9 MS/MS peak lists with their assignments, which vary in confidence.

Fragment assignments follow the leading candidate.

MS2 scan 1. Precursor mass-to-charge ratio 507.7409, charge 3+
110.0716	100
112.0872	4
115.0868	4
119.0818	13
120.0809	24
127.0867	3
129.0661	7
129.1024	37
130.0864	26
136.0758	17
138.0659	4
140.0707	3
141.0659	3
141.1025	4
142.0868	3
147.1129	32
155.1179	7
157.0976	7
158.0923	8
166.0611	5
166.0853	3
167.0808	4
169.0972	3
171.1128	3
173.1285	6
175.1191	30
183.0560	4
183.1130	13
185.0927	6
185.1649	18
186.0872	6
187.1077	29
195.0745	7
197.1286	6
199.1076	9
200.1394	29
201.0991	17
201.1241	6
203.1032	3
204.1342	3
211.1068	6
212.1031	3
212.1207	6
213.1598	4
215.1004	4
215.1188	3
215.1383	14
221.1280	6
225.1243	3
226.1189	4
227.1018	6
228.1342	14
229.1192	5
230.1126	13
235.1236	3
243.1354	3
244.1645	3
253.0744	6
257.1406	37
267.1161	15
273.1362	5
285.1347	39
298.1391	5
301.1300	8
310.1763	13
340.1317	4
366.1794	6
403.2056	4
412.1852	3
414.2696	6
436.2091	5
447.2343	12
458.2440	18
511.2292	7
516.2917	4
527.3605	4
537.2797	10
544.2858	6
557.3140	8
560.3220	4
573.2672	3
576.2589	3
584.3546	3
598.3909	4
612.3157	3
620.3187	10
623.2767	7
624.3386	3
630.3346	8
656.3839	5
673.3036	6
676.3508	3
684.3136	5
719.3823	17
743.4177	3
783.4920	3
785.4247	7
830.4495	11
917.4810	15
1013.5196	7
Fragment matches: -
Sequence: none found
Measured neutral mass: 1520.201 Da

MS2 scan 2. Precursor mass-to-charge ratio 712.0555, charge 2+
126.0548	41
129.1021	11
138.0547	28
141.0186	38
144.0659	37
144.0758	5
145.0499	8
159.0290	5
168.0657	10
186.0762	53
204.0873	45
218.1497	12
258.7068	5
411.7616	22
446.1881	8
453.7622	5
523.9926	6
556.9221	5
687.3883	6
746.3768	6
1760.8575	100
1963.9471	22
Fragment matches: -
Sequence: none found
Measured neutral mass: 1422.096 Da

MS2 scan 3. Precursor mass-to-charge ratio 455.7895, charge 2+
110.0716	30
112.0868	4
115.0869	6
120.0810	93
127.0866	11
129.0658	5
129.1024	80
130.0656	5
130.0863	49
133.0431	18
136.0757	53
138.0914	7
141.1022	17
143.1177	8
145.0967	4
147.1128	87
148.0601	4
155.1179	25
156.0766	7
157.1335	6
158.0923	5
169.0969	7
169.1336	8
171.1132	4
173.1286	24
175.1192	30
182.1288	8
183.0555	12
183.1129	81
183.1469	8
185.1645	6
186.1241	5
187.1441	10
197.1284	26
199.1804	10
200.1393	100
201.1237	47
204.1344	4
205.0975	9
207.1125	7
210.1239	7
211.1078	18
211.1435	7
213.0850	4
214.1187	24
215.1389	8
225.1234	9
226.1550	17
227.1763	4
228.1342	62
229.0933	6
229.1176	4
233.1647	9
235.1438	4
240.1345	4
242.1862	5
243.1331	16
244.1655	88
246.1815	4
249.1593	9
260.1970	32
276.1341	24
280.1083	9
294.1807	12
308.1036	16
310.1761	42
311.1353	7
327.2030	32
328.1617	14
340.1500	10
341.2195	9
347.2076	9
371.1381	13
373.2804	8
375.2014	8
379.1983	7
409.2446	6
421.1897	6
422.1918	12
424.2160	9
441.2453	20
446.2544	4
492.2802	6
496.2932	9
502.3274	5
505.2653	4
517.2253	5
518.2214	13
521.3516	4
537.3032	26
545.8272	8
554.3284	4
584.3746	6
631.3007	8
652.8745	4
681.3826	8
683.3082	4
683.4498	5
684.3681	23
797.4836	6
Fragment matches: 147.1128 y1 +K, 244.1655 y2 +P, 584.3746 y5 +NLI, 683.4498 y6 +V, 797.4836 y7 +N, 228.1342 b2 +LN, 327.2030 b3 +V, 441.2453 b4 +N, 554.3284 b5 +L, 129.1024 y1-18, 130.0863 y1-17, 226.1550 y2-18, 210.1239 b2-18, 211.1078 b2-17, 310.1761 b3-17, 424.2160 b4-17, 537.3032 b5-17, 200.1393 a2, 328.1617 internal NVN, 341.2195 internal NLI
Sequence: LNVNLIPK
Assignment confidence: 85%
Close rivals: LNVNLLPK (10%)
The sequence fits with Ile and with Leu.
Modifications: none; Theoretical neutral mass: 909.5648 Da; Matched intensity: 40%; Cleavages seen: 7 of 7; Measured neutral mass: 909.564 Da; Residues whose order the peaks leave open: none

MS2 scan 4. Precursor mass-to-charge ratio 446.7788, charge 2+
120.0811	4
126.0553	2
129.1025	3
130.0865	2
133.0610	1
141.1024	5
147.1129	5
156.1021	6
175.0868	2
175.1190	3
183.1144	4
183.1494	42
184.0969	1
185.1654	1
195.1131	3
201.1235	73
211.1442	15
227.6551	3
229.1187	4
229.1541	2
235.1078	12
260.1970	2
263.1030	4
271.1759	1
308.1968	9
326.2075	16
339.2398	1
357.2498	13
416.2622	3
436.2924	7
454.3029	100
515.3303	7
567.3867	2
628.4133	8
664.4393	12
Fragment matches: 147.1129 y1 +K, 260.1970 y2 +L, 357.2498 y3 +P, 454.3029 y4 +P, 227.6551 y4(2+), 567.3867 y5 +I, 664.4393 y6 +P, 229.1187 b2 +DI, 129.1025 y1-18, 130.0865 y1-17, 339.2398 y3-18, 436.2924 y4-18, 201.1235 a2, 183.1494 internal IP-28, 195.1131 internal PP, 211.1442 internal IP, 308.1968 internal PIP
Sequence: DIPIPPLK
Assignment confidence: 95%
Modifications: none; Theoretical neutral mass: 891.5430 Da; Matched intensity: 79%; Cleavages seen: 6 of 7; Measured neutral mass: 891.543 Da; Residues whose order the peaks leave open: D1-I2

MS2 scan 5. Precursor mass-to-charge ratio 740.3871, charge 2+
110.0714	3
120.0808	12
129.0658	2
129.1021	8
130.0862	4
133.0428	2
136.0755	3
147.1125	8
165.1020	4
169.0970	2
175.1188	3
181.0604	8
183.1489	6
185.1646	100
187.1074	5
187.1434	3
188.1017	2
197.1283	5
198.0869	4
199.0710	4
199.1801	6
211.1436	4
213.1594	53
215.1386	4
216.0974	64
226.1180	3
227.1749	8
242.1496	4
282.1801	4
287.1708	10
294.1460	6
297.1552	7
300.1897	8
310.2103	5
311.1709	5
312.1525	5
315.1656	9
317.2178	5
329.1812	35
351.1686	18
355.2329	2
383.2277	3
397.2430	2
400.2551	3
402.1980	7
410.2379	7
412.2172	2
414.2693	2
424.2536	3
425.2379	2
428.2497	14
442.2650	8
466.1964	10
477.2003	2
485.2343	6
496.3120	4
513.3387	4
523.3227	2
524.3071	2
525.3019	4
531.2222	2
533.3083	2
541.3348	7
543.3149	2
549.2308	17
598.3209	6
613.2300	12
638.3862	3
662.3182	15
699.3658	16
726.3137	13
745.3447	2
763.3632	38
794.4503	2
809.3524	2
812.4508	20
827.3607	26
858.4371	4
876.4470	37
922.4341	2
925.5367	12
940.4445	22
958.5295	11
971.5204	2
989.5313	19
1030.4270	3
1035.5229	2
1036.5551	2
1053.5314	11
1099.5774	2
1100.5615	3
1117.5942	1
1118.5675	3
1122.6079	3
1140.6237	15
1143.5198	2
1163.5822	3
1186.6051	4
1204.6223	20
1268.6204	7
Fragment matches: -
Sequence: no reliable match
Measured neutral mass: 1478.760 Da

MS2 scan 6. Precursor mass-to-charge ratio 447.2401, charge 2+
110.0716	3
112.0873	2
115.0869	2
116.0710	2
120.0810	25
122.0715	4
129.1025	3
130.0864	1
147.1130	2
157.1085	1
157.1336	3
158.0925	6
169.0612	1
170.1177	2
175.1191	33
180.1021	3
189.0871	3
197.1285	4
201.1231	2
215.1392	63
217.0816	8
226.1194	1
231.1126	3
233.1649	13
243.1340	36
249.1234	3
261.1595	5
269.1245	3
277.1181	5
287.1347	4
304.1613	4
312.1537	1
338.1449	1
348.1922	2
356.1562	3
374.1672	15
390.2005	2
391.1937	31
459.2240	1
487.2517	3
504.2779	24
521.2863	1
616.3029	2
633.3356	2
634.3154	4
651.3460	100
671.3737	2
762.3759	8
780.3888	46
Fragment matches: 175.1191 y1 +R, 304.1613 y2 +E, 391.1937 y3 +S, 504.2779 y4 +I, 651.3460 y5 +F, 780.3888 y6 +E, 243.1340 b2 +IE, 390.2005 b3 +F, 157.1085 y1-18, 158.0925 y1-17, 287.1347 y2-17, 374.1672 y3-17, 487.2517 y4-17, 633.3356 y5-18, 634.3154 y5-17, 762.3759 y6-18, 215.1392 a2, 189.0871 internal SE-28, 201.1231 internal IS, 217.0816 internal SE, 233.1649 internal FI-28, 249.1234 internal EF-28, 261.1595 internal FI, 277.1181 internal EF, 348.1922 internal FIS, 112.0873 imm. R-17, 120.0810 imm. F
Sequence: IEFISER
Assignment confidence: 98%
Modifications: none; Theoretical neutral mass: 892.4654 Da; Matched intensity: 90%; Cleavages seen: 6 of 6; Measured neutral mass: 892.466 Da; Residues whose order the peaks leave open: none

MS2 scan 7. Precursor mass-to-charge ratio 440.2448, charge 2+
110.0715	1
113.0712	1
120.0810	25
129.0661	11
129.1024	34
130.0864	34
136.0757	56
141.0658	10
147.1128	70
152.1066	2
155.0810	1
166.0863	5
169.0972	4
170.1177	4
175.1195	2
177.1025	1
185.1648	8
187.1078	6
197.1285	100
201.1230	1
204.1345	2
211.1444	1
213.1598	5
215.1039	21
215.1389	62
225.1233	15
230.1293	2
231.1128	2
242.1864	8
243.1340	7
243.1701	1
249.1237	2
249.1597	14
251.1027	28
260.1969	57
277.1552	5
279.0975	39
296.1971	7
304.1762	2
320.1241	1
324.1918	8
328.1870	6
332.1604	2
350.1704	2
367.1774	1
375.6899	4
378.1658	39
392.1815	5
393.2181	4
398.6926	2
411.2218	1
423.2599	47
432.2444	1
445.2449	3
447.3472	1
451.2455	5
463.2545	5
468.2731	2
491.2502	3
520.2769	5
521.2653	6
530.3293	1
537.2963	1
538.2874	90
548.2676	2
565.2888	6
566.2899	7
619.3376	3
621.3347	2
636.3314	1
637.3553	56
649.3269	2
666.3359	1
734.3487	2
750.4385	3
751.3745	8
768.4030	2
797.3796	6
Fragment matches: 147.1128 y1 +K, 260.1969 y2 +L, 423.2599 y3 +Y, 538.2874 y4 +D, 637.3553 y5 +V, 750.4385 y6 +L, 243.1340 b2 +EL, 129.1024 y1-18, 130.0864 y1-17, 242.1864 y2-18, 243.1701 y2-17, 520.2769 y4-18, 521.2653 y4-17, 225.1233 b2-18, 324.1918 b3-18, 215.1389 a2, 185.1648 internal LV-28, 187.1078 internal VD-28, 213.1598 internal LV, 215.1039 internal VD, 249.1597 internal YL-28, 251.1027 internal DY-28, 277.1552 internal YL, 279.0975 internal DY, 328.1870 internal LVD, 378.1658 internal VDY, 392.1815 internal DYL, 491.2502 internal LVDY, 136.0757 imm. Y
Sequence: ELVDYLK
Assignment confidence: 85%
Close rivals: ELVDYIK (10%)
The sequence fits with Ile and with Leu.
Modifications: none; Theoretical neutral mass: 878.4749 Da; Matched intensity: 74%; Cleavages seen: 6 of 6; Measured neutral mass: 878.475 Da; Residues whose order the peaks leave open: none

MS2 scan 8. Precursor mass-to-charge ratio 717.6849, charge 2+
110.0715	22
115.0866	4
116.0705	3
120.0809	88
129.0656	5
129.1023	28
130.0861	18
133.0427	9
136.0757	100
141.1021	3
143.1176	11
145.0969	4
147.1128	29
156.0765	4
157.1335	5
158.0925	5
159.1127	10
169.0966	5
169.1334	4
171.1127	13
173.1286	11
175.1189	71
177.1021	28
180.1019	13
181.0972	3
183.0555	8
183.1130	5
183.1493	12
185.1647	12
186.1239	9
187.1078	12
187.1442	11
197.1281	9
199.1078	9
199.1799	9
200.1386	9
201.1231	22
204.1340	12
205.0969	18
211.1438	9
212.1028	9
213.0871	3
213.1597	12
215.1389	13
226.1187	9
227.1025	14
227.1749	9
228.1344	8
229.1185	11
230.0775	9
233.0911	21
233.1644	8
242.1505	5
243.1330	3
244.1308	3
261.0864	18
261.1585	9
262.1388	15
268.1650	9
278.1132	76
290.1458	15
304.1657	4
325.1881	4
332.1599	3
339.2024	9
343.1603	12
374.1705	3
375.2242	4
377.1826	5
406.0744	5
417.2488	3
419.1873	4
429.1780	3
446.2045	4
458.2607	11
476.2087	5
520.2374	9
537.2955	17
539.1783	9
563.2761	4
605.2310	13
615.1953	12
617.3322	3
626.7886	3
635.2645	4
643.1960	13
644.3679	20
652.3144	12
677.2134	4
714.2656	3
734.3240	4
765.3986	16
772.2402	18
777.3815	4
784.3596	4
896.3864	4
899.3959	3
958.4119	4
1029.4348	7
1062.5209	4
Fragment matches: -
Sequence: no reliable match
Measured neutral mass: 1433.355 Da

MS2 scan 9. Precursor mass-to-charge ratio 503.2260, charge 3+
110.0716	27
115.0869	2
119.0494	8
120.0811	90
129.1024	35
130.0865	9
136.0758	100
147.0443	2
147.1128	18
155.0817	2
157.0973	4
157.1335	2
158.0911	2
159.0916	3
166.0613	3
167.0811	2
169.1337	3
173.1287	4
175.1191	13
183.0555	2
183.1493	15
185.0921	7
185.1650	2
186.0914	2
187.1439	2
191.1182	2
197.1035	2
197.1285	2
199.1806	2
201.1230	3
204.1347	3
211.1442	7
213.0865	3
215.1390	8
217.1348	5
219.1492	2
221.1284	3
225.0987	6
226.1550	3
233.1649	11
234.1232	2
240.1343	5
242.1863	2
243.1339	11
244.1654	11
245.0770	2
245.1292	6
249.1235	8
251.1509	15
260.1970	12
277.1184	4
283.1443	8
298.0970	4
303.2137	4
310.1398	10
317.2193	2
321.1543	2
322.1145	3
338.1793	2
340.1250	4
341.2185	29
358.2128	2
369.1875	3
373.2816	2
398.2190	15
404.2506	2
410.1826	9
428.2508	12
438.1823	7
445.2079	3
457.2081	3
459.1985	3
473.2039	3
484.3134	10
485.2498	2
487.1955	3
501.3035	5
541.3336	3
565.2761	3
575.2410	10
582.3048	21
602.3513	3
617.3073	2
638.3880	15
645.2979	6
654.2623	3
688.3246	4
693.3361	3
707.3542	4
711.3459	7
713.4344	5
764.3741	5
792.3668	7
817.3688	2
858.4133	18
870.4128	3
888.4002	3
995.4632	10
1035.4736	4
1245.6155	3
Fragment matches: -
Sequence: no peptide assigned
Measured neutral mass: 1506.656 Da

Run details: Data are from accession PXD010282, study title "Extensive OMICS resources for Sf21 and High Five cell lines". Species in the dataset: Spodoptera frugiperda and Trichoplusia ni. Proteolysis was carried out with trypsin. Charge deconvolution was applied to those fragments whose charge was readable.